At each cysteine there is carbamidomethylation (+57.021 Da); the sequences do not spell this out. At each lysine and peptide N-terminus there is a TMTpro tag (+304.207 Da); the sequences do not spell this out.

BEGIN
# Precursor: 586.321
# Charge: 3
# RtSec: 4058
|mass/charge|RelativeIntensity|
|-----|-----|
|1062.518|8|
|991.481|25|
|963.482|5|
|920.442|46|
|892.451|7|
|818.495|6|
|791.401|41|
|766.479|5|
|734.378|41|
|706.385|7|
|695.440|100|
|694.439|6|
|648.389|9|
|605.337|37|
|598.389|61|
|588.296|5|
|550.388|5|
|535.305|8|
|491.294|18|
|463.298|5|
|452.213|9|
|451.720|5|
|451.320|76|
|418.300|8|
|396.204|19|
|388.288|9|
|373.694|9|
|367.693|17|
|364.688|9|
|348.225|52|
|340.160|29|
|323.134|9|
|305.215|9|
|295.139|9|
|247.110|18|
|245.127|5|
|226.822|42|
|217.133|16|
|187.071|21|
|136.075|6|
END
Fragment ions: int(EG) (187.071), int(PF-CO) (217.133), int(PF) (245.127), cleaved tag (305.215), y3 2+ (348.225), y1 (451.320), a1 (463.298), b1 (491.294), y2 (598.389), b2 (605.337), y3 (695.440), a3 (706.385), b3 (734.378), y4 (766.479), b4 (791.401), a5 (892.451), b5 (920.442), a6 (963.482), b6 (991.481), b7 (1062.518)
Best hit: WNEGEAAPFK, very strong, 99%
Mods: only the fixed ones
Calculated mass: 1755.9441 Da
Bonds covered: 9 of 9
Source protein: Fido domain-containing protein (Bd2033, Q6MLH7)
Position in protein: 125-134
Organism: Bdellovibrio bacteriovorus
Neutral mass: 1755.941 Da

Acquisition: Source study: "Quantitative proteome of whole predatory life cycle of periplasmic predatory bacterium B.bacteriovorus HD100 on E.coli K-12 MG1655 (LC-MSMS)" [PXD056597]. The sample analysed here came from Bdellovibrio bacteriovorus HD100. Recorded for this sample: strain: HD100 and K-12 MG1655; material: cell pellet; genotype: wild type; medium: Ca/HEPES buffer. Digestion enzyme: trypsin. The experiment used Orbitrap Fusion Lumos as its mass spectrometer.